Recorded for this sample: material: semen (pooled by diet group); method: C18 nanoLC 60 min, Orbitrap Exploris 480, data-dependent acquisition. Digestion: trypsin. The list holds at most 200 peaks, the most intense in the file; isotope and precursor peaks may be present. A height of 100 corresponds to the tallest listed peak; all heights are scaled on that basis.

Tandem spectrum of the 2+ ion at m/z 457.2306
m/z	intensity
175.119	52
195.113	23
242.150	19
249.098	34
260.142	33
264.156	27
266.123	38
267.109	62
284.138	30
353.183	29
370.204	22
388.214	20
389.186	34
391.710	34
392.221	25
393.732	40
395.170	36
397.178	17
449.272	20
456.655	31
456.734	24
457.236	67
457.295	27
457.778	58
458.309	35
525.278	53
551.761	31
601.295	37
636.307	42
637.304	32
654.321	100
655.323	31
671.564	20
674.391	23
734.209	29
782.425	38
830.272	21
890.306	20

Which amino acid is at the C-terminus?
H, that is, histidine.

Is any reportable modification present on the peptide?
Modifications to report: none.

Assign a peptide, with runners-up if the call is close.
MKELQQH
Certainty: high

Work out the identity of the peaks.
  242.150 internal-LQ
  260.142 b2
  266.123 y2-H2O
  267.109 y2-NH3
  284.138 y2
  389.186 b3
  391.710 y6^2
  395.170 y3-NH3
  525.278 y4
  636.307 y5-H2O
  654.321 y5
  655.323 y5 M+1
  782.425 y6

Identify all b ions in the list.
b2 and b3.

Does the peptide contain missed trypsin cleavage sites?
The chain stayed uncut after K2, which makes 1.

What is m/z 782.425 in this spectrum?
For m/z 782.425, the assignment is y6: the last 6 residues (KELQQH), charge 1+.